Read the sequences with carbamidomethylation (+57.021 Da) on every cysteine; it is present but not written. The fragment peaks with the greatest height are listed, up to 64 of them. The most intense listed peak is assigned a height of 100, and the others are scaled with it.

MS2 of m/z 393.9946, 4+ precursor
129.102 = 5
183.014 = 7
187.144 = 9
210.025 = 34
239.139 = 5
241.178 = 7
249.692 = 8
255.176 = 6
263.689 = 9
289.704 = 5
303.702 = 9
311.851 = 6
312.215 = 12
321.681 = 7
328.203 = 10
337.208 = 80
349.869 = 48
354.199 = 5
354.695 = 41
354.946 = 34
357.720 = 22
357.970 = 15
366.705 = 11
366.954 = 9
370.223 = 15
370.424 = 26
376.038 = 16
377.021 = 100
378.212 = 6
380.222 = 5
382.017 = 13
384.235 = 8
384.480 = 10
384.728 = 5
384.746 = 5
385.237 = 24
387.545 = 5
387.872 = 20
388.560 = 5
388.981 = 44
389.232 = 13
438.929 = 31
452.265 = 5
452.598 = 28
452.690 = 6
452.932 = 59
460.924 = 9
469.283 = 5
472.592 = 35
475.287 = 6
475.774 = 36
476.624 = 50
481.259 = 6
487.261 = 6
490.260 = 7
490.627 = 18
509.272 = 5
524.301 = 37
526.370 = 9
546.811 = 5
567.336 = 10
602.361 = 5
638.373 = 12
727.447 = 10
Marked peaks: y9^2 at 475.774 | y10^2 at 524.301 | y10^3 at 349.869 | b5 at 526.370 | b5^2 at 263.689 | b6^2 at 312.215 | b5-NH3^2 at 255.176 | b6-NH3^2 at 303.702
Rank 1: KGKVIPPGQHGLTKL 0.60; anything else 0.40

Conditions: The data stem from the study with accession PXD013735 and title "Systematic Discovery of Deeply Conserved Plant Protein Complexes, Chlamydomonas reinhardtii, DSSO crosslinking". Taxon: Chlamydomonas reinhardtii. Experimental condition: run type: fraction series; strain: UTEX 90; material: whole-cell native extract; treatment: DSSO crosslinking (0.5 mM, 1 hour); extract: size exclusion chromatography fraction of native extract; fraction: SEC fraction 16. Protein digestion was performed with chymotrypsin. Instrument: Orbitrap Fusion Lumos; fragmentation: CID.